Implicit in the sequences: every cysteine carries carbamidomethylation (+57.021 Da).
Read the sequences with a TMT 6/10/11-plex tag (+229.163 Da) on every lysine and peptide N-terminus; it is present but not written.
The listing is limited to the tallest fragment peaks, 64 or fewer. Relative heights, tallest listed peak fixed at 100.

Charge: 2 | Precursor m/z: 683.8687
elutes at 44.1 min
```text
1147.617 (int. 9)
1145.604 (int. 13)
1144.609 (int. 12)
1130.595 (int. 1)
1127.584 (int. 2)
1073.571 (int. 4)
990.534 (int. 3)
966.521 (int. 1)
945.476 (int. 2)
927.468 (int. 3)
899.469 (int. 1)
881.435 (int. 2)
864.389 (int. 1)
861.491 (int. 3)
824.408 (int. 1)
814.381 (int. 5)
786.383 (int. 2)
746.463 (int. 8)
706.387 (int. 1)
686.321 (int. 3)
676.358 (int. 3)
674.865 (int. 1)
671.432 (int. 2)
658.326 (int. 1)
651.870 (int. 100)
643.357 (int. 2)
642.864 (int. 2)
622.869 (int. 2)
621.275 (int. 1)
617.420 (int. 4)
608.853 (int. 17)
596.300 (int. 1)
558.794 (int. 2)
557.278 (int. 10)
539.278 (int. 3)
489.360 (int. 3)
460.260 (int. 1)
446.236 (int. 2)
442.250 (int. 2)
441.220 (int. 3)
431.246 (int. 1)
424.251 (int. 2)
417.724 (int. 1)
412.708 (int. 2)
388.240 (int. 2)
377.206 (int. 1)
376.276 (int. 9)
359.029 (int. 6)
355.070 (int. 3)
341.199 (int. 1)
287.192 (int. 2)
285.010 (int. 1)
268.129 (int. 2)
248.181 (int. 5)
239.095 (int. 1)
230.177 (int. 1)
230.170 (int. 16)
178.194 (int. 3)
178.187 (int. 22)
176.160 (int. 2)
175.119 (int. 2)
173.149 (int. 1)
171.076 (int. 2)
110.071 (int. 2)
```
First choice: M[Oxidation]EDEQLK [fairly confident, 90%]
PTMs: oxidation on M1 | Chemical formula: C52[13C]8H101N11[15N]2O20S | Precursor mass error: +0.9 ppm | Share of listed intensity explained: 52% | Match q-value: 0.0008 | Protein's organism: Homo sapiens | Order not shown by the fragments: none
Ions assigned:
mz,ion
651.870,p-CH4SO++
230.170,cleaved tag
557.278,b3-CH4SO
376.276,y1
746.463,y4
814.381,b5-CH4SO
617.420,y3
927.468,b6-CH4SO
489.360,y2
990.534,y6
861.491,y5
686.321,b4-CH4SO
442.250,b2-CH4SO
621.275,b3
674.865,p-H2O++
377.206,b1
431.246,y5++

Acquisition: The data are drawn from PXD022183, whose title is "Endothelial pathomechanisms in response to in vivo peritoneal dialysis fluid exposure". Sampled organism(s): Homo sapiens. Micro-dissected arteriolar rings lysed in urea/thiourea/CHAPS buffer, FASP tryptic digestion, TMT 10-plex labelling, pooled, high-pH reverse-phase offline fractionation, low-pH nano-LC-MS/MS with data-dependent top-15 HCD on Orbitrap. Digestion: trypsin. Instrument: Q Exactive (fragmentation by HCD).